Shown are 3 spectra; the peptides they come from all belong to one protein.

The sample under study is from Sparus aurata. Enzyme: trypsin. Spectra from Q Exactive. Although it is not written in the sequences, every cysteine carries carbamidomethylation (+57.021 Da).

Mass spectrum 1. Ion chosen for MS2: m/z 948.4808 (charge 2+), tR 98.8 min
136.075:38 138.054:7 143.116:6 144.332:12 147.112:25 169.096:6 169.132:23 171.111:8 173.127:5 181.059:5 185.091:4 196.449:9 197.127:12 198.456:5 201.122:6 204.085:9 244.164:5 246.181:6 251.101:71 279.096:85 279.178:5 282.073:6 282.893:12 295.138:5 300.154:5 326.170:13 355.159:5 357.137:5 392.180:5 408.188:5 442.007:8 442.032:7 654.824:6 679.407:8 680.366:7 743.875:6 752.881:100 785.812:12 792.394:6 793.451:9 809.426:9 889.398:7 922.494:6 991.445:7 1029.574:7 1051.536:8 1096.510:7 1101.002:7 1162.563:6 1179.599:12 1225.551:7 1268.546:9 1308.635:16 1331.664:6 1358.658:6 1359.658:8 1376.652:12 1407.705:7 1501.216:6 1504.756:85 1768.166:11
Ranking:
* DYIPVEQEELRDYVK | very likely
Peaks accounted for: y1 at 147.112, y2 at 246.181, y5 at 680.366, y6 at 793.451, y7 at 922.494, y8 at 1051.536, y9 at 1179.599, y10 at 1308.635, y10^2 at 654.824, y11 at 1407.705, y12 at 1504.756, y12^2 at 752.881, y13^2 at 809.426, b2 at 279.096, b3 at 392.180, y9-NH3 at 1162.563, y12-H2O^2 at 743.875, a2 at 251.101, PV-CO internal at 169.132, PV internal at 197.127, PVE internal at 326.170, imm. Y at 136.075

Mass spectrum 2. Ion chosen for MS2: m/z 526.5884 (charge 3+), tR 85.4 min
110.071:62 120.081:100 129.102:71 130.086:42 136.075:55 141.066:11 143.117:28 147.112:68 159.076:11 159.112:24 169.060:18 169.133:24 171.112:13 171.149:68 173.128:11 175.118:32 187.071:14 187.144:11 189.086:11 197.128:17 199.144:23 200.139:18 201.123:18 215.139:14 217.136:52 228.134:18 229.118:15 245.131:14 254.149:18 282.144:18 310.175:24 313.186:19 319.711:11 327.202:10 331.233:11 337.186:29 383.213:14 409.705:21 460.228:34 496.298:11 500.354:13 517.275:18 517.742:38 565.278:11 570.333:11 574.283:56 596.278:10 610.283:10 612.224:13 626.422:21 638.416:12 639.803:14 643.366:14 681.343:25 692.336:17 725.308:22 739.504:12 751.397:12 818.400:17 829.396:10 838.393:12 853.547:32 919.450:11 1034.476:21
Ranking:
* EGLMLDTHEELYK | near certain
Peaks accounted for: y1 at 147.112, y2 at 310.175, y5 at 681.343, y6 at 818.400, y6^2 at 409.705, y7 at 919.450, y7^2 at 460.228, y8 at 1034.476, y8^2 at 517.742, y9^2 at 574.283, y10^2 at 639.803, b2 at 187.071, y1-H2O at 129.102, y1-NH3 at 130.086, y9-H2O^2 at 565.278, b2-H2O at 169.060, b3-H2O at 282.144, a2 at 159.076, imm. H at 110.071, imm. Y at 136.075

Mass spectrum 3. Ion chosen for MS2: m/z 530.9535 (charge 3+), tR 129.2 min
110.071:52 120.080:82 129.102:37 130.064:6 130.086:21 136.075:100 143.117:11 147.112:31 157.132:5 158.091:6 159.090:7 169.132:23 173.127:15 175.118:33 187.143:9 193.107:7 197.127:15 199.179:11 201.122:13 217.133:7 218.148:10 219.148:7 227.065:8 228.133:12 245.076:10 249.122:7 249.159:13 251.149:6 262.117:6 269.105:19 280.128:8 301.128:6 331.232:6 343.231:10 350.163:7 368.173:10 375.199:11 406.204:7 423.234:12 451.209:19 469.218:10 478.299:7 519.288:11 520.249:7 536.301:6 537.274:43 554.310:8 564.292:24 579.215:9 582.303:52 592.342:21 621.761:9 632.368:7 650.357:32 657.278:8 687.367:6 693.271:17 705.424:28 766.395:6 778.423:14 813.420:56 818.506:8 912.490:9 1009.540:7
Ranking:
* HMVTLPVYLNFTR | near certain
Peaks accounted for: y1 at 175.118, y3 at 423.234, y4 at 537.274, y5 at 650.357, y6 at 813.420, y7 at 912.490, y8 at 1009.540, b2 at 269.105, b3 at 368.173, b4 at 469.218, b5 at 582.303, b7 at 778.423, y1-NH3 at 158.091, y3-NH3 at 406.204, y4-NH3 at 520.249, b3-H2O at 350.163, b4-H2O at 451.209, b5-H2O at 564.292, a5 at 554.310, PV-CO internal at 169.132, VT-CO internal at 173.127, PV internal at 197.127, VT internal at 201.122, LN internal at 228.133, FT internal at 249.122, NF internal at 262.117, LNF internal at 375.199, imm. H at 110.071, imm. F at 120.080, imm. Y at 136.075

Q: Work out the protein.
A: Cytoplasmic dynein 1 heavy chain 1 (DYNC1H1, A0A671V6I0).